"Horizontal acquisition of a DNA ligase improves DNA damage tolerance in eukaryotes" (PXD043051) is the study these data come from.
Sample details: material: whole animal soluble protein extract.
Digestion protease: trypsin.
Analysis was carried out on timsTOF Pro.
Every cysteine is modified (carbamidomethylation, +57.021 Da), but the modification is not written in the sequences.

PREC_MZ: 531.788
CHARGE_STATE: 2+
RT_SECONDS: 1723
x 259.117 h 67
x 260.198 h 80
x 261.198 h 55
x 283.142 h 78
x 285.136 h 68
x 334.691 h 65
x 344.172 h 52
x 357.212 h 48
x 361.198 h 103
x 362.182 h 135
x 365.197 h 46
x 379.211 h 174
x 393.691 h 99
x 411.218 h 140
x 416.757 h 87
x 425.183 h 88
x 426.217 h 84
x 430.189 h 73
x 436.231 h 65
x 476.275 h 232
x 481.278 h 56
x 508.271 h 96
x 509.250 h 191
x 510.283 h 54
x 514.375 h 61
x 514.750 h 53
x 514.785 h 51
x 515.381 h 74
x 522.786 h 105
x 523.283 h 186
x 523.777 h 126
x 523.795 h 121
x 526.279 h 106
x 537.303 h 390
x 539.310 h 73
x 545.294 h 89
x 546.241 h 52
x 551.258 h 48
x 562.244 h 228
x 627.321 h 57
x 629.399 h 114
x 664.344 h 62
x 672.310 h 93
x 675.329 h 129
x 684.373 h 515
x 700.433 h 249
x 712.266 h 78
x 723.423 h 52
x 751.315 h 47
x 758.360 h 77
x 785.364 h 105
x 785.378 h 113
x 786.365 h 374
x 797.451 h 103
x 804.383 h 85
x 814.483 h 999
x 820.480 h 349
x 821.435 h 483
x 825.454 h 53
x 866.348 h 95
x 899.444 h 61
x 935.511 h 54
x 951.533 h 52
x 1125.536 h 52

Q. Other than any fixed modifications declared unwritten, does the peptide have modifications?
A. No modification to report.

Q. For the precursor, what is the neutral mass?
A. 1061.561 Da, which is the difference m/z − 1.00728 multiplied by 2.

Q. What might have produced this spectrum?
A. QIHFYNIK
Confidence: 0.98

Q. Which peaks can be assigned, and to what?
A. 260.198 is y2, 285.136 is int. HF, 357.212 is y3-NH3, 361.198 is b3-H2O, 362.182 is b3-NH3, 379.211 is b3, 411.218 is y6 2+, 425.183 is int. FYN, 508.271 is b4-H2O, 509.250 is b4-NH3, 522.786 is parent-H2O 2+, 523.283 is parent-NH3 2+, 526.279 is b4, 537.303 is y4, 562.244 is int. HFYN, 672.310 is b5-NH3, 684.373 is y5, 785.378 is b6-H2O, 786.365 is b6-NH3, 821.435 is y6, 899.444 is b7-NH3

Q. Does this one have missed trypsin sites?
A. None.